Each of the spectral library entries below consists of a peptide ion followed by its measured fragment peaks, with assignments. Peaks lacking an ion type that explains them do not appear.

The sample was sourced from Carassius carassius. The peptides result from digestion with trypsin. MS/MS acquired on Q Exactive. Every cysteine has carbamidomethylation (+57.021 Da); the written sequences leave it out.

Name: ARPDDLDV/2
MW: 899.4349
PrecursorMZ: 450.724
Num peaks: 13
211.119 13 b2-NH3
215.102 3 y2-H2O
228.145 7 b2
229.117 2 internal DL
233.113 15 y2
278.129 2 b5 2+
328.113 5 internal PDD
440.224 8 b4
555.251 88 b5
640.341 10 a6
668.335 38 b6
765.349 1 b7-H2O
783.361 100 b7
Estimated confidence: 0.99

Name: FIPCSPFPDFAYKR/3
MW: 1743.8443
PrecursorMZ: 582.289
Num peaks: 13
175.119 22 y1
230.096 18 internal PC-CO
233.165 69 a2
258.091 18 internal PC
261.158 13 b2
345.123 13 internal PCS
448.733 15 y7 2+
537.315 20 y4
614.312 19 y10 2+
684.381 53 y5
896.458 100 y7
1140.582 66 y9
1227.615 35 y10
Estimated confidence: 0.99

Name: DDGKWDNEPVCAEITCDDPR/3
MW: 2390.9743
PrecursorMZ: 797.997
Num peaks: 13
159.091 3 immonium W
175.119 7 y1
186.123 3 internal GK
272.171 100 y2
361.117 4 internal CAE
662.255 7 y5
763.294 53 y6
831.319 7 b7
876.392 28 y7
960.366 24 b8
1005.428 8 y8
1076.476 17 y9
1236.482 10 y10
Estimated confidence: 0.99

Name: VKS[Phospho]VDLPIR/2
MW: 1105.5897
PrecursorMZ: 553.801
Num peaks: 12
175.119 15 y1
211.142 4 b2-NH3
228.170 8 b2
297.191 5 b3-H3PO4
385.257 7 y3
455.282 8 y8-H3PO4 2+
498.340 25 y4
504.813 18 prec-H3PO4 2+
613.365 9 y5
712.435 9 y6
781.456 100 y7-H3PO4
879.428 8 y7
Estimated confidence: 0.99

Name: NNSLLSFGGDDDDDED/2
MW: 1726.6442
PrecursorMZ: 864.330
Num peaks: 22
201.123 7 internal SL
203.066 4 internal DD-CO
212.066 7 b2-NH3
229.093 54 b2
230.076 8 internal GGD
231.060 11 internal DD
245.076 64 y2-H2O
263.086 7 y2
298.115 100 b3-H2O
314.207 8 internal SLL
315.166 8 internal NSL
316.126 34 b3
345.105 7 internal GGDD
360.105 12 y3-H2O
378.115 6 y3
411.198 83 b4-H2O
429.210 38 b4
525.268 11 b5-NH3
542.295 27 b5
629.330 12 b6
952.258 32 y9
1099.330 40 y10
Estimated confidence: 0.99